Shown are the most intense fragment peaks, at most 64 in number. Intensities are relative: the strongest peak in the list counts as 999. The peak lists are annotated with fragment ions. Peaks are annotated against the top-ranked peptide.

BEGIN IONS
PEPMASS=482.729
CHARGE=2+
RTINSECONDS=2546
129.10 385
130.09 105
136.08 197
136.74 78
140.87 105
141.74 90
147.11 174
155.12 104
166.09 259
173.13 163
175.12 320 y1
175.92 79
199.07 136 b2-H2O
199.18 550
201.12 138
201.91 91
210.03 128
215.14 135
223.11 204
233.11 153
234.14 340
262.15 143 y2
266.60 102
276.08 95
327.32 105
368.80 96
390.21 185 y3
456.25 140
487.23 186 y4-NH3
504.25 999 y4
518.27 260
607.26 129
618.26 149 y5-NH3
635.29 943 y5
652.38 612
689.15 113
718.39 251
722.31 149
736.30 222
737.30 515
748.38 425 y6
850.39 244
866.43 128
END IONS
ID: ESLMNQSR, probability 0.99
PTMs: none | Elemental formula: C37H65N13O15S | Cleavages seen: 6 of 7 | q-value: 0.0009 | Order not fixed by the main ion series: E1-S2

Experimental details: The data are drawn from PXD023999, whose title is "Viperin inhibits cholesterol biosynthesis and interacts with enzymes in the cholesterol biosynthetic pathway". Sample organism: Homo sapiens. The protease here was trypsin. For these measurements the instrument was Orbitrap Fusion and fragmentation was done by HCD.